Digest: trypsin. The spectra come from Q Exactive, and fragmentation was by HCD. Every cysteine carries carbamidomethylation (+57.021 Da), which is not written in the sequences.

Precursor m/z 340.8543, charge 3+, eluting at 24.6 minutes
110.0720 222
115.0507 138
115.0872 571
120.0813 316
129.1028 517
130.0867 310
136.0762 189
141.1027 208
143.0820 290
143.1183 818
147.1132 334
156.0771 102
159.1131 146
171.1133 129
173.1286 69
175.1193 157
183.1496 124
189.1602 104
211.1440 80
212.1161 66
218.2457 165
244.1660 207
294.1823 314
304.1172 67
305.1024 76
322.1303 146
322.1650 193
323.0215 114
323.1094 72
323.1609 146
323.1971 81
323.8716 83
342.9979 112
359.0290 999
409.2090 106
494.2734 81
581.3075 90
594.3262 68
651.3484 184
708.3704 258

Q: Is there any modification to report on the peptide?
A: Yes, the peptide is modified: a diglycine remnant of ubiquitin on K6.

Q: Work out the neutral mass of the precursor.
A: Subtract 1.00728 from the m/z and multiply the result by 3: 1019.541 Da.

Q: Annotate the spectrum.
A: y1 (147.1132); y2 (294.1823); y3 (409.2090); y4 (651.3484); y5 (708.3704); b2 (143.0820); y1-H2O (129.1028); y1-NH3 (130.0867); a2 (115.0872); immonium F (120.0813)

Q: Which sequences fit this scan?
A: AAGIGK(+114.04)DFK (confident, 99%)